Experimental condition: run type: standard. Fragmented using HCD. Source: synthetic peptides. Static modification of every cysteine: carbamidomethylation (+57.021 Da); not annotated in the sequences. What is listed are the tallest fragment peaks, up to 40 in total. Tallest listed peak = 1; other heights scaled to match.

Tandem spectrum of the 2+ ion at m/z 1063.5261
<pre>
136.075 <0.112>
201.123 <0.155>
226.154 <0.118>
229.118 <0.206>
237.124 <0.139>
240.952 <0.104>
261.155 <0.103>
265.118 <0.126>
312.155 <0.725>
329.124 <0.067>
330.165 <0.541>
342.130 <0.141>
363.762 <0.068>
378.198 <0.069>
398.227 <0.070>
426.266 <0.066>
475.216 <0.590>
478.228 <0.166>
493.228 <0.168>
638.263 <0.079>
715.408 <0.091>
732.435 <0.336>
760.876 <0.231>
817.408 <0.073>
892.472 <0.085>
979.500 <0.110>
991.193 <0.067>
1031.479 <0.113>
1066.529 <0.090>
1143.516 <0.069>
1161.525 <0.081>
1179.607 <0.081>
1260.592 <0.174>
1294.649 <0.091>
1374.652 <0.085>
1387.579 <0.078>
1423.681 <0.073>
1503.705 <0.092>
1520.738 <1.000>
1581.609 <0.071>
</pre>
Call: DLTYIPEDLSSCPKFVNK - firm
PTMs: only the fixed ones | Formula: C95H148N22O31S | Calculated monoisotopic mass: 2125.0402 Da | Cleavages seen: 12 of 17 | Measured neutral mass: 2125.038 Da | Residues the ladder does not order: D1-L2, P13-V16, N17-K18
Peak labels: 136.075 [immonium Y] | 201.123 [a2] | 226.154 [int PK] | 229.118 [b2] | 237.124 [int TY-CO] | 261.155 [y2] | 265.118 [int TY] | 312.155 [b3-H2O] | 330.165 [b3] | 342.130 [int PED] | 378.198 [int LTY] | 475.216 [b4-H2O] | 493.228 [b4] | 715.408 [y6-NH3] | 732.435 [y6] | 760.876 [y13++] | 817.408 [y14++] | 892.472 [y7] | 979.500 [y8] | 1066.529 [y9] | 1179.607 [y10] | 1294.649 [y11] | 1423.681 [y12] | 1503.705 [y13-NH3] | 1520.738 [y13]